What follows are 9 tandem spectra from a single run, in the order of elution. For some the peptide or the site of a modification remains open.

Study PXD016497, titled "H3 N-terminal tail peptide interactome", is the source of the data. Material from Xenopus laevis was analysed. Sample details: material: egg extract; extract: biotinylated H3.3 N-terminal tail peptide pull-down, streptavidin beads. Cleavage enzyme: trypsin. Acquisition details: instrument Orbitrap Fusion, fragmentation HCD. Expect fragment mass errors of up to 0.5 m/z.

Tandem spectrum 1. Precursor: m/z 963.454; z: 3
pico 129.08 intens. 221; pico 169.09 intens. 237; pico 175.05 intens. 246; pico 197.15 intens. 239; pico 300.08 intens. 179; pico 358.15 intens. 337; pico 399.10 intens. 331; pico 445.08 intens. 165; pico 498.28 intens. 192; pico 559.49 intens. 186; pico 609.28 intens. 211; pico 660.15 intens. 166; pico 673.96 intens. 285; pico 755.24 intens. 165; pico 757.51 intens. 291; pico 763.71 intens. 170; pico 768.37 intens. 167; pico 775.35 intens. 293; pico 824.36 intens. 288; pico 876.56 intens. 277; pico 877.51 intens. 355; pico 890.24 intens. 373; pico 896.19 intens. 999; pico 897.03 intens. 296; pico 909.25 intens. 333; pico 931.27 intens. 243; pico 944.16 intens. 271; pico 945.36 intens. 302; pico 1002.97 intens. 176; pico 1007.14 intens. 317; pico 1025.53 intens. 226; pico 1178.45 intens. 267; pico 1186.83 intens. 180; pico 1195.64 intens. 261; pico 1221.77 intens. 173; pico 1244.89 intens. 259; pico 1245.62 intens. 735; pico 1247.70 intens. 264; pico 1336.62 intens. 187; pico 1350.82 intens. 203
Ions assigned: y3 +PNK at 358.15; y4 +S at 445.08; y6 +SK at 660.15; y16^2+ at 877.51; y20^3+ at 768.37; y21^2+ +S at 1195.64; y22^2+ +V at 1244.89; y24^3+ +PV at 896.19; b3 +SDP at 300.08; b4 +V at 399.10; b5 +V at 498.28; y1-18 at 129.08; y7-18 at 755.24; y14-18^2+ at 775.35; a2 at 175.05; b15-18^2+ or y22-18^3+ at 824.36
Peptide candidates:
1. SDPVVSYRETVSEESSQMCLSKSPNK with an M+1 precursor (confidence 0.90)
Modifications: none; Formula: C119H195N33O46S2

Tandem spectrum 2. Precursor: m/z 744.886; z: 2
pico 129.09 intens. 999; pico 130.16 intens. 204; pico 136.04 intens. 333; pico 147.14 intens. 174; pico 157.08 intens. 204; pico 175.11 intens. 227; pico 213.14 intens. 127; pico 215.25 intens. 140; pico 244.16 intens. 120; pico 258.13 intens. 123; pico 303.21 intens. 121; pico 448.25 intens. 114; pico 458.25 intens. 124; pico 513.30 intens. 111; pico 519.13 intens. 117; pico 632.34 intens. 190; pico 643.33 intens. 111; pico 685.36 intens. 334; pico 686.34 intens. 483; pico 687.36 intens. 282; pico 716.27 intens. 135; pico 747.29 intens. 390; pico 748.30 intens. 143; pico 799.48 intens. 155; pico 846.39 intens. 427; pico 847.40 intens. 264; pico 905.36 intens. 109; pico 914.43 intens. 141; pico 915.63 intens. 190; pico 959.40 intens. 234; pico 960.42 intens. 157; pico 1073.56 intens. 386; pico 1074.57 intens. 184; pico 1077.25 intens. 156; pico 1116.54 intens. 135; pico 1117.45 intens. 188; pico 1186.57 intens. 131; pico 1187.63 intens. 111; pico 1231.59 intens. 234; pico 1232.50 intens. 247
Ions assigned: y1 +R at 175.11; y4 +GSE at 448.25; y5 +A at 519.13; y6 +L at 632.34; y7 +D at 747.29; y8 +V at 846.39; y9 +L at 959.40; y10 +N at 1073.56; y11 +I at 1186.57; b3 +QSS at 303.21; b6 +INL at 643.33; y1-18 at 157.08; b5-17 at 513.30; y7 isotope at 748.30; y8 isotope at 847.40; y9 isotope at 960.42; y10 isotope at 1074.57; y11 isotope at 1187.63
Peptide candidates:
1. QSSINLVDLAGSER (confidence 0.80)
2. SSQLNLVDLAGSER (confidence 0.10)

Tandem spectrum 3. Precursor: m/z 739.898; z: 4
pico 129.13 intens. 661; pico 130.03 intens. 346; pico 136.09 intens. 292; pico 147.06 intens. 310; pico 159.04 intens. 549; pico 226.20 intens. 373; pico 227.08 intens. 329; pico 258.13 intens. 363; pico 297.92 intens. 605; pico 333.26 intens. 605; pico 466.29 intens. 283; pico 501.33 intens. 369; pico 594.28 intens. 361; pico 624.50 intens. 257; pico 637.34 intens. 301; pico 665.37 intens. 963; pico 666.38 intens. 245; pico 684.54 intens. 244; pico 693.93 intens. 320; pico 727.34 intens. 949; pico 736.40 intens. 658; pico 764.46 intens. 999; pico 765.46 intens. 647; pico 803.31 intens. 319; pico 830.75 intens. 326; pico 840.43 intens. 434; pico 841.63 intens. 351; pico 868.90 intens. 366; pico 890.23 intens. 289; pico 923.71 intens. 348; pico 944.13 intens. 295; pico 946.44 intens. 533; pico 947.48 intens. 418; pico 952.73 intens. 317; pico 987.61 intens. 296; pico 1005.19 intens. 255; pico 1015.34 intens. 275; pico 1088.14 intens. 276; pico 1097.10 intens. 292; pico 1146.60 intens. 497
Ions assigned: y1 +K at 147.06; y4 +LLQ at 501.33; y6 +PE at 727.34; y7 +L at 840.43; y15^2+ at 830.75; y16^2+ +W at 923.71; y17^2+ +G at 952.73; y19^2+ +W(+31.99)A at 1097.10; y20^2+ +V at 1146.60; b2^2+ +RI at 136.09; b4 +PV at 466.29; b5 +Q at 594.28; b5^2+ at 297.92; b6 +A at 665.37; b6^2+ at 333.26; b7 +V at 764.46; b17^2+ at 946.44; y19-18^2+ at 1088.14; a1 or y1-18 at 129.13; W immonium at 159.04; b6 isotope at 666.38
Peptide candidates:
1. RIPVQAVW(+31.99)AGWGHASENPKLPELLQK (confidence 0.75)
2. RIPVQAVWAGW(+31.99)GHASENPKLPELLQK (confidence 0.10)

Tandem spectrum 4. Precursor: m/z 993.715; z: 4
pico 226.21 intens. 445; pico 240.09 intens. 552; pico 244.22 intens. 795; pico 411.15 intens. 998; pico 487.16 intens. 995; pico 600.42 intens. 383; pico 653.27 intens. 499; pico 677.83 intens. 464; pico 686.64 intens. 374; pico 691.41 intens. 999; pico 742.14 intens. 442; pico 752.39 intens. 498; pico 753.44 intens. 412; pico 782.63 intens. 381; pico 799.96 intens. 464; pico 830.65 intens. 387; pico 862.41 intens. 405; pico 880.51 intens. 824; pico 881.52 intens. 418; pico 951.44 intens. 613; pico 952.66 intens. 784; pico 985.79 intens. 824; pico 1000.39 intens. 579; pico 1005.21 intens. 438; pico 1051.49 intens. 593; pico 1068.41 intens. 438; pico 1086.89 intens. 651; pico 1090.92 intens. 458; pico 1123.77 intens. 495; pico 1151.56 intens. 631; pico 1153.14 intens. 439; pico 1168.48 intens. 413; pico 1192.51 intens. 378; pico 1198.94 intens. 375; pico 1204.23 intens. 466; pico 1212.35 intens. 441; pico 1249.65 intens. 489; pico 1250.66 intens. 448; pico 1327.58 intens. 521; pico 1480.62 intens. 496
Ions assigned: y3 +TYK at 411.15; y5 +EI at 653.27; y6 +V at 752.39; y7 +Q at 880.51; y8 +A at 951.44; y10 +EA at 1151.56; y13 +AEE at 1480.62; b9 at 1000.39; b12^2+ +PQE at 677.83; b19^2+ at 1005.21; b21^2+ +AT at 1090.92; y7 isotope at 881.52
Peptide candidates:
1. AEESNKPDEPQEQPDTAAAATPAAAAEEEAAQVEITYK with an M+1 precursor (confidence 0.90)
Modifications: none; Formula: C167H260N44O68

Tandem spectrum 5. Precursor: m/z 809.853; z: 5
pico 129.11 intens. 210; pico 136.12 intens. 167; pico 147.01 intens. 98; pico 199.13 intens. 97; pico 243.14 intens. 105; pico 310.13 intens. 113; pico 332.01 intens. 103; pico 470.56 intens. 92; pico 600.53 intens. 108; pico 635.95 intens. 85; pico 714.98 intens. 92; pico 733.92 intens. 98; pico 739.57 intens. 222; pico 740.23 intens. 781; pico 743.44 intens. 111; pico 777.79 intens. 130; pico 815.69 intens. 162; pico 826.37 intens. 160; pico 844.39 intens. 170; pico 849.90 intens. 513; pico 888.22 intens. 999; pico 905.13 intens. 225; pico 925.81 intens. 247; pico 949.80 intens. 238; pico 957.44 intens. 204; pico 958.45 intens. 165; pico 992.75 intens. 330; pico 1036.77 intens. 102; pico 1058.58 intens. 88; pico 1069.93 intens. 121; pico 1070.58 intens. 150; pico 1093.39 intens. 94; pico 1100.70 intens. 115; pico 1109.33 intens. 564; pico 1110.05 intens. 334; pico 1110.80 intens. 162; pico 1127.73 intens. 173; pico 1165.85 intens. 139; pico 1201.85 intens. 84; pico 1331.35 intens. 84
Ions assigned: y1 +K at 147.01; y2 +Y at 310.13; y19^2+ at 1109.33; y19^3+ at 740.23; y20^2+ +I at 1165.85; y20^3+ at 777.79; y22^3+ +CI at 849.90; y23^2+ +D at 1331.35; y23^3+ at 888.22; y24^3+ +L at 925.81; b8 at 743.44; b9 +T at 844.39; b10 +L at 957.44; b11 +L at 1070.58; b12^2+ +E at 600.53; b13^2+ +A at 635.95; y1-18 at 129.11; b9-18 at 826.37; Y immonium at 136.12
Peptide candidates:
1. KEGNASGVTLLEALDCIIPPQRPTAKPLRLPLQDVYK with an M+1 precursor (confidence 0.90)
Modifications: none; Formula: C181H303N49O53S

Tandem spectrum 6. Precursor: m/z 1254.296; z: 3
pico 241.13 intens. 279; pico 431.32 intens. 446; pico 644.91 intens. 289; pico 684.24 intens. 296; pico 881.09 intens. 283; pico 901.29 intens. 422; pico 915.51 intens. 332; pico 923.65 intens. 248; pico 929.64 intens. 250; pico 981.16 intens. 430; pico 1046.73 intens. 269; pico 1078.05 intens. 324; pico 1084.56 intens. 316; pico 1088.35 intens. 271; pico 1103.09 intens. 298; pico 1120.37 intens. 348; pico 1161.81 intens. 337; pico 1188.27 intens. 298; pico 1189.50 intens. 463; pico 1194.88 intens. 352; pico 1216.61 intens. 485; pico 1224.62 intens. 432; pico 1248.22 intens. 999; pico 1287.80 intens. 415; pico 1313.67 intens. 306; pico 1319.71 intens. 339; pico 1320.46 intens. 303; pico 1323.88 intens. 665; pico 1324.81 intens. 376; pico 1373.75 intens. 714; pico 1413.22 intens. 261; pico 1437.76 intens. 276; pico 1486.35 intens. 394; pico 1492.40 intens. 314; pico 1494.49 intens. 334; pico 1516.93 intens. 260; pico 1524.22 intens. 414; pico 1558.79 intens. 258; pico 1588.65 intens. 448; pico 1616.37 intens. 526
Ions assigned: y11 at 1189.50; y13 +AL at 1373.75; y18^2+ at 901.29; y26^2+ at 1323.88; y30^2+ at 1558.79; y35^3+ at 1216.61; b4 at 431.32; b30^2+ at 1516.93; precursor-18^3+ at 1248.22
Peptide candidates:
1. LSDDVDLEQVANETHGHVGADLAALCSEAALQAIRK with an M+1 precursor (confidence 0.30)
2. LSDDVDLEQVAN(+0.98)ETHGHVGADLAALCSEAALQAIRK (confidence 0.20)
3. LSDDVDLEQ(+0.98)VANETHGHVGADLAALCSEAALQAIRK (confidence 0.10)

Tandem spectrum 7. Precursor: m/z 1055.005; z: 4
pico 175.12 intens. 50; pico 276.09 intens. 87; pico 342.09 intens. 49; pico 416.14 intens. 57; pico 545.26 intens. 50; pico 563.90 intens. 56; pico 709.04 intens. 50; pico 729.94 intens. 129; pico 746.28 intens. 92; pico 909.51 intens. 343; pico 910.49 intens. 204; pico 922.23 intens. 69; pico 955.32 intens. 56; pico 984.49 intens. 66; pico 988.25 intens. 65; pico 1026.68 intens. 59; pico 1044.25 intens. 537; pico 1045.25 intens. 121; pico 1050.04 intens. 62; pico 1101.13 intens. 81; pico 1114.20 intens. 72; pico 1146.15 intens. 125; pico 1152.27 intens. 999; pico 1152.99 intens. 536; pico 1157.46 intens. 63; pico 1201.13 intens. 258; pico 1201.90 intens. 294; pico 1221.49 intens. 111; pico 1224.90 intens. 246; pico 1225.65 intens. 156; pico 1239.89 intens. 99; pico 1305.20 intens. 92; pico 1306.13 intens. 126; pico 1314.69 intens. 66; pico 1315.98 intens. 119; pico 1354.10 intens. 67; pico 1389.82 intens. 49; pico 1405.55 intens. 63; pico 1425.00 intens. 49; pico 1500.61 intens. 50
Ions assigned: y1 +R at 175.12; y2 +T at 276.09; y13^2+ at 729.94; y16^2+ +PFD at 909.51; y19^2+ +PGD at 1044.25; y21^2+ +IL at 1157.46; y22^2+ +Q at 1221.49; y24^3+ +HW at 922.23; y30^3+ at 1152.27; y31^3+ +F at 1201.13; y32^3+ +A at 1224.90; b6 at 545.26; b10 at 988.25; b20^2+ at 1114.20; y11-18 at 1225.65; y30-18^3+ at 1146.15; b4-18 at 342.09; b8-17 at 746.28; y23-18^2+ or y35^3+ at 1305.20
Peptide candidates:
1. SNTGGQAFPQCVFDHWQILPGDPFDNTTRPSQVVAETR with an M+1 precursor (confidence 0.85)
Modifications: none; Formula: C185H275N53O59S

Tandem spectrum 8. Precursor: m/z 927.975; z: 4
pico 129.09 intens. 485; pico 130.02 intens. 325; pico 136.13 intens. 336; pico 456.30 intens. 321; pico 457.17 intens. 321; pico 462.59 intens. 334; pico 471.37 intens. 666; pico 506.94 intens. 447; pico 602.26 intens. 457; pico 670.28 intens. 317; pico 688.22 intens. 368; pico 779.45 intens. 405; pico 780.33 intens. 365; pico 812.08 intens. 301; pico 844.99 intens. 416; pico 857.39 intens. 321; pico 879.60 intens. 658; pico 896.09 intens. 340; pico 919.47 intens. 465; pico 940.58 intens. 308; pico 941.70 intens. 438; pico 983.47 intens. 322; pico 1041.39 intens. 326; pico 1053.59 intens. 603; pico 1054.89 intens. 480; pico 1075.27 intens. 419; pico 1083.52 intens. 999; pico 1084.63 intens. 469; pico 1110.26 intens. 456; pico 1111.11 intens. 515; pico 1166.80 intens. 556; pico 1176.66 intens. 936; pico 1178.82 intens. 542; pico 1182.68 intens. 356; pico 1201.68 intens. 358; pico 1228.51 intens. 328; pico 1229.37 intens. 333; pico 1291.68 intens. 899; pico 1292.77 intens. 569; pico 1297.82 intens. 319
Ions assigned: y4 at 456.30; y8 at 940.58; y10 +LL at 1166.80; y18^2+ at 1054.89; y19^2+ +G at 1083.52; y22^2+ +CQW at 1291.68; y28^3+ at 1041.39; y29^3+ +T at 1075.27; b9 at 941.70; b10^2+ +A at 506.94; y9 or b19^2+ at 1053.59
Peptide candidates:
1. QIKDTGANLAICQWGFDDEANHLLLQNELPAIR with an M+2 precursor (confidence 0.80)
2. QIKDTGANLAICQWGFDDEAN(+0.98)HLLLQNELPAIR with an M+1 precursor (confidence 0.05)

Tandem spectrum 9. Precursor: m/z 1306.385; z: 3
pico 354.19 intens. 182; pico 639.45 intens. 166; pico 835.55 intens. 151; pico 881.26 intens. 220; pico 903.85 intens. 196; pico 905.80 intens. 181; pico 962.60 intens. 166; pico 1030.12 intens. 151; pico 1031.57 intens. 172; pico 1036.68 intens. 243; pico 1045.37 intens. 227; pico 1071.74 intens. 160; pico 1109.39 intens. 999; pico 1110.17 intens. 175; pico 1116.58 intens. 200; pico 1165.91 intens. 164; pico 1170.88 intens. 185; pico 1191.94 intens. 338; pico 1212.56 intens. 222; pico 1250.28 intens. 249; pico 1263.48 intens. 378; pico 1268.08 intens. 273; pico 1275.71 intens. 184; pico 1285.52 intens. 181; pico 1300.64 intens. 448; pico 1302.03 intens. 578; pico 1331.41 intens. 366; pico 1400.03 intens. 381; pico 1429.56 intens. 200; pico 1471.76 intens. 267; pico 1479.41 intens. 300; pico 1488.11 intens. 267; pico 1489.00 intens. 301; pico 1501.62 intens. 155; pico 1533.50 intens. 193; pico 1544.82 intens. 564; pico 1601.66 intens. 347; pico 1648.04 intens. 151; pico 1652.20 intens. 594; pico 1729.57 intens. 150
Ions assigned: y19^2+ at 1109.39; y20^2+ +I at 1165.91; y23^2+ +DCI at 1331.41; y26^2+ +EAL at 1488.11; y27^2+ +L at 1544.82; y27^3+ at 1030.12; y31^2+ at 1729.57; y35^3+ at 1263.48; b11 at 1071.74; b28^2+ at 1471.76; b4-18 at 354.19
Peptide candidates:
1. EGNASGVTLLEALDCIIPPQRPTAKPLRLPLQDVYK with an M+1 precursor (confidence 0.55)